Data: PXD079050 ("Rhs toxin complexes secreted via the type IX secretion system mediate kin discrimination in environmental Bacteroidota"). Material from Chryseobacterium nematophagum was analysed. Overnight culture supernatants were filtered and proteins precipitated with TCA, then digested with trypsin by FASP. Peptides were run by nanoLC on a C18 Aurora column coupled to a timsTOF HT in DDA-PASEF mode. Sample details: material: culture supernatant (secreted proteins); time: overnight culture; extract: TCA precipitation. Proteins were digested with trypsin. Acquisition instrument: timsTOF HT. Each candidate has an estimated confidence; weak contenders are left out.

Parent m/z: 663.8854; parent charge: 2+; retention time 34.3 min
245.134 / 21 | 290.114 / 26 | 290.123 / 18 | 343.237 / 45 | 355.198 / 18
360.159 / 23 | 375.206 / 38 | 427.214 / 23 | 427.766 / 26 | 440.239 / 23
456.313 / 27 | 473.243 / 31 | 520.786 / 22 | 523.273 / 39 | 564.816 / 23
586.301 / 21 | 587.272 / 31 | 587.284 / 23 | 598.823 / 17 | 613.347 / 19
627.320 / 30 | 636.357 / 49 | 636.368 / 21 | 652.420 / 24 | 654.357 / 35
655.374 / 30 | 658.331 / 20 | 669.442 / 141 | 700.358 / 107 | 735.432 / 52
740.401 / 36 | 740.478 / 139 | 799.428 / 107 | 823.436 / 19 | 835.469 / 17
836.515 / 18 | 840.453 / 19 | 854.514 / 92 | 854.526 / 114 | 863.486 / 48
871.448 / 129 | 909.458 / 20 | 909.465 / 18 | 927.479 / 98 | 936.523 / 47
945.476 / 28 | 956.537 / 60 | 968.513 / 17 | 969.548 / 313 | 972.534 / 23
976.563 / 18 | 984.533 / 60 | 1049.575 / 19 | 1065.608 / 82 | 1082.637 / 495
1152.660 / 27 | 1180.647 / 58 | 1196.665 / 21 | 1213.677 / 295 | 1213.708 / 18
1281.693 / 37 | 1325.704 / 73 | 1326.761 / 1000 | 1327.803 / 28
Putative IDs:
* IMLDNAGRLPVK | high, 99%
Mass error: +5.5 ppm; Explained intensity: 70%; From protein: Deoxyribose-phosphate aldolase (deoC, A0A3M7TKE4); Position in protein: 196-207; Protein's organism: Chryseobacterium nematophagum; Measured neutral mass: 1325.756 Da; Order not shown by the fragments: G7-R8, P10-V11
Peak labels:
precursor	1326.761
y10	1082.637
y9	969.548
y11	1213.677
y6	669.442
y7	740.478
b8	871.448
y8	854.526
y10-NH3	1065.608
b9	984.533
a9	956.537
b11	1180.647
y3	343.237
b4	473.243
precursor-NH3(2+)	655.374
a11	1152.660
y4	456.313
y8(2+)	427.766
y6-NH3	652.420
b5	587.284
int MLD	360.159
b2	245.134
y11-NH3	1196.665
b6	658.331
y11-NH3(2+)	598.823